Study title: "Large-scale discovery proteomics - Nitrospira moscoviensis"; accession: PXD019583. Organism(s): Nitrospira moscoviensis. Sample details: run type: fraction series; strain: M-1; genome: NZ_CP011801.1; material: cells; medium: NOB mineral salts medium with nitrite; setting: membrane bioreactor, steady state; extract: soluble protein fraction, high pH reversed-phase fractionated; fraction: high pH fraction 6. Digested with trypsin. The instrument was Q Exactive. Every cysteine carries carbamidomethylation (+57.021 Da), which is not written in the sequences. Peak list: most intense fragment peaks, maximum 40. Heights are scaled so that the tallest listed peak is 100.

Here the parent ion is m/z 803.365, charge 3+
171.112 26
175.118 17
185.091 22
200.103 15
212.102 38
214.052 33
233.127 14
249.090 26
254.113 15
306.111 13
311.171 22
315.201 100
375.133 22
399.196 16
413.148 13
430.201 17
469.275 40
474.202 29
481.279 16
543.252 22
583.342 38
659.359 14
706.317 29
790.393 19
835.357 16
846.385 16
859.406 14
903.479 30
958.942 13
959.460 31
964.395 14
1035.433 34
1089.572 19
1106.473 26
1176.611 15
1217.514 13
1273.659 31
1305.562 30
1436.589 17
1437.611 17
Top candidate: TM[+15.9949]GSVPNVGLMAQAAEEYGSHDK (confidence 99%)
Modifications: oxidation on M2; Formula: C100H158N28O37S2; Explained intensity: 43%; Cleavages seen: 13 of 22; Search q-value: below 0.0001; Organism: Nitrospira moscoviensis; Residues the ladder does not order: T1-M2, S4-V5, P6-G9, A12-Q13, G19-S20, H21-K23
Interpreted peaks:
m/z 399.20: y3
m/z 200.10: y3^2
m/z 543.25: y5
m/z 706.32: y6
m/z 835.36: y7
m/z 964.40: y8
m/z 1035.43: y9
m/z 1106.47: y10
m/z 1305.56: y12
m/z 1436.59: y13
m/z 958.94: y18^2
m/z 249.09: b2
m/z 306.11: b3
m/z 859.41: b9
m/z 1217.51: y11-NH3
m/z 185.09: b2-CH4SO
m/z 375.13: b4-H2O
m/z 474.20: b5-H2O
m/z 311.17: internal VPN
m/z 481.28: internal PNVGL
Probably mixed in: AVYPSSVLMCAIPAK (2+), giving b2 171.11, y3 315.20, y7 790.39, y8 903.48, y10 1089.57, y11 1176.61, y12 1273.66